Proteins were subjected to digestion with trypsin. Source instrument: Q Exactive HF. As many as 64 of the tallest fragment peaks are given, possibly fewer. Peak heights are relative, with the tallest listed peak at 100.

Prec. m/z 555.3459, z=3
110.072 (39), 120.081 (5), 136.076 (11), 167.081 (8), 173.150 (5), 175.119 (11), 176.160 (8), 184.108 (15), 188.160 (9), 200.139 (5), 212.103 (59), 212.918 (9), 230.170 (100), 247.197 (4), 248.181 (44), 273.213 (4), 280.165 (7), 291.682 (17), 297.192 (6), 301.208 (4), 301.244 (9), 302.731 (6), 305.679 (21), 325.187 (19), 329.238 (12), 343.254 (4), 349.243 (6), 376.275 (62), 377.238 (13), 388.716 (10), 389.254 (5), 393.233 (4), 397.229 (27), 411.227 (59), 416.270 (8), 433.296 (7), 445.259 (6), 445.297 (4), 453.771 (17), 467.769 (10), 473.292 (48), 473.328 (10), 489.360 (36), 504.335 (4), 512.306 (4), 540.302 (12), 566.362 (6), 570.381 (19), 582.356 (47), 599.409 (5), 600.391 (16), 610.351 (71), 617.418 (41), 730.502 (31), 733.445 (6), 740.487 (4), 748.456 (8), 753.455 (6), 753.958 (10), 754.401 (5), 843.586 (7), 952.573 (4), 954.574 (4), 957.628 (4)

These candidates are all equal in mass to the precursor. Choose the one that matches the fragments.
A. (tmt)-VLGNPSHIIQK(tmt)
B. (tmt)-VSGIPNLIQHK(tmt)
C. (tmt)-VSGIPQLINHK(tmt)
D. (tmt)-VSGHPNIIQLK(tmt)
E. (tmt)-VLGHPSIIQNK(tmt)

Option D. Matching the b and y ions to the spectrum gives 7 for A, 4 for B, 4 for C, 13 for D and 3 for E.

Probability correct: 99%
Ion assignments: 110.072: Imm-H, 184.108: int PN-CO, 212.103: int PN, 230.170: tag ion, 301.244: a(1), 305.679: b(4)++, 325.187: int PNI, 329.238: b(1), 376.275: y(1), 411.227: b(6)++, 416.270: b(2), 445.297: a(3), 467.769: b(7)++, 473.292: b(3), 489.360: y(2), 582.356: a(4), 599.409: y(3)-H2O, 600.391: y(3)-NH3, 610.351: b(4), 617.418: y(3), 730.502: y(4), 843.586: y(5), 957.628: y(6)